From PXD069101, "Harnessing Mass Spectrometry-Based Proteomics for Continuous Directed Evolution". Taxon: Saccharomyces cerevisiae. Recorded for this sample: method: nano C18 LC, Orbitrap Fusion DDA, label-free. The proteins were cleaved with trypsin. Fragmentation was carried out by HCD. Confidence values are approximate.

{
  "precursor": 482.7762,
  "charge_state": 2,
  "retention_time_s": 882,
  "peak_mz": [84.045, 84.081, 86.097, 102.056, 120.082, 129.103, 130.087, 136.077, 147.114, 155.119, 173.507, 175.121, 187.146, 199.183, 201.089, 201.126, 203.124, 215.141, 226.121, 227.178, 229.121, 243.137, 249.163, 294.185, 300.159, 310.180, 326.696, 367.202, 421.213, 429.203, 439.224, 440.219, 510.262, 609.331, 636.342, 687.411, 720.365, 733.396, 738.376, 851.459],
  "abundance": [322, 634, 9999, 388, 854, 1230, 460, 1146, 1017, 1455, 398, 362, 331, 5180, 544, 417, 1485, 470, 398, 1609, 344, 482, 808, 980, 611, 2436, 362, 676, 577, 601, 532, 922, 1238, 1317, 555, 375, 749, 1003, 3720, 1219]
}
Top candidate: LLEVAEYK
Confidence: 99%
Not ruled out: none
Theoretical neutral mass: 963.5277 Da
Precursor error: +10.5 ppm
Backbone bonds with an ion: 7 of 7
Source protein: Importin subunit alpha (SRP1, Q02821)
Position in protein: 391-398
Stretches of unproven order: none
Fragment assignments:
mz,ion
147.114,y1
310.180,y2
439.224,y3
510.262,y4
609.331,y5
738.376,y6
851.459,y7
227.178,b2
129.103,y1-H2O
130.087,y1-NH3
421.213,y3-H2O
720.365,y6-H2O
199.183,a2
201.089,internal AE
201.126,internal EV-CO
215.141,internal LE-CO
229.121,internal EV
243.137,internal LE
300.159,internal EVA
429.203,internal EVAE
84.045,E-H2O immonium
84.081,K-NH3 immonium
86.097,L/I immonium
102.056,E immonium
136.077,Y immonium